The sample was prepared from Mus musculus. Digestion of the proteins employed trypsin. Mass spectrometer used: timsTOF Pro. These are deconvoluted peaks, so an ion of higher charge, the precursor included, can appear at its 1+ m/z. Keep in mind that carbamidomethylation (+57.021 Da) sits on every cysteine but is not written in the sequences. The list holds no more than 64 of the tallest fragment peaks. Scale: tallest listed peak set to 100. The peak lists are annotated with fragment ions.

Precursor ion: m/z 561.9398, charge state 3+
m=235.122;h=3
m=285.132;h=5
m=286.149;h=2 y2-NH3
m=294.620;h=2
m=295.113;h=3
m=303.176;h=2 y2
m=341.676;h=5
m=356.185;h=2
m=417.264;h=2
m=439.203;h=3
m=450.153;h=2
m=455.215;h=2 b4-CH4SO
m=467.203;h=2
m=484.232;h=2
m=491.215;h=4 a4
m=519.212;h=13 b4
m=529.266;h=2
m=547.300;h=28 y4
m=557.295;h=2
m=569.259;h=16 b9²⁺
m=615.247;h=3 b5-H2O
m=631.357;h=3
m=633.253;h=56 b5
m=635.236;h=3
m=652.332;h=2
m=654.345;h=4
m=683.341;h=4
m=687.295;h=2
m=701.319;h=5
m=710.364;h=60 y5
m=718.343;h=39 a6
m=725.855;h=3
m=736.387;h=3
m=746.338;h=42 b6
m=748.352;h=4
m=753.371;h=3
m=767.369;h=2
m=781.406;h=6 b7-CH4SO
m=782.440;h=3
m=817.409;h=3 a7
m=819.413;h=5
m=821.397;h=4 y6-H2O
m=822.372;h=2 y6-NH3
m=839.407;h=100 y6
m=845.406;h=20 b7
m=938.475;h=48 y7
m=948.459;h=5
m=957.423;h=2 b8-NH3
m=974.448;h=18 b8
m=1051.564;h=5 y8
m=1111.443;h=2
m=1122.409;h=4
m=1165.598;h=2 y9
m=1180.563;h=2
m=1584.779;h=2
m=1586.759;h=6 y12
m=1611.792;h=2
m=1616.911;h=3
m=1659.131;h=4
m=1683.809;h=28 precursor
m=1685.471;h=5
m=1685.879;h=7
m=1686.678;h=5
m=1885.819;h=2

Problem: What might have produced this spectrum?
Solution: PHM(+15.99)HNIVEYMLQR
Certainty: almost certain, 99%

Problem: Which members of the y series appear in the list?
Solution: y2, y4, y5, y6, y7, y8, y9 and y12.